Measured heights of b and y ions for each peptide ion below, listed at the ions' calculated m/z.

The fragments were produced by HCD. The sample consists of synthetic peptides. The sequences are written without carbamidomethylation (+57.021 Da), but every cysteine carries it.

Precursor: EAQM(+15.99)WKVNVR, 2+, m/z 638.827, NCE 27
175.119 <46> (y1+)
201.087 <7> (b2+)
274.187 <15> (y2+)
329.146 <28> (b3+)
388.230 <62> (y3+)
474.758 <32> (y7++)
476.181 <28> (b4+)
487.299 <85> (y4+)
538.787 <68> (y8++)
574.306 <71> (y9++)
615.394 <83> (y5+)
662.260 <8> (b5+)
801.473 <100> (y6+)
889.424 <18> (b7+)
948.508 <46> (y7+)
1076.567 <7> (y8+)
1102.535 <8> (b9+)

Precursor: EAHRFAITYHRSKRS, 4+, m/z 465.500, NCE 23
106.050 <7> (y1+)
201.087 <6> (b2+)
321.161 <5> (b5++)
338.146 <4> (b3+)
345.521 <5> (y8+++)
356.680 <19> (b6++)
383.216 <10> (y9+++)
385.723 <3> (y6++)
413.222 <12> (b7++)
455.918 <8> (y11+++)
467.254 <13> (y7++)
507.951 <38> (y12+++)
517.778 <70> (y8++)
553.638 <100> (y13+++)
574.320 <71> (y9++)
577.317 <20> (y14+++)
609.839 <20> (y10++)
683.373 <9> (y11++)

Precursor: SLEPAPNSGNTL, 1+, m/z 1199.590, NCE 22
201.123 <1> (b2+)
330.166 <1> (b3+)
498.256 <2> (b5+)
595.309 <1> (b6+)
702.342 <76> (y7+)
709.352 <6> (b7+)
773.379 <3> (y8+)
796.384 <8> (b8+)
853.405 <9> (b9+)
870.432 <100> (y9+)
967.448 <11> (b10+)
999.474 <24> (y10+)
1068.496 <17> (b11+)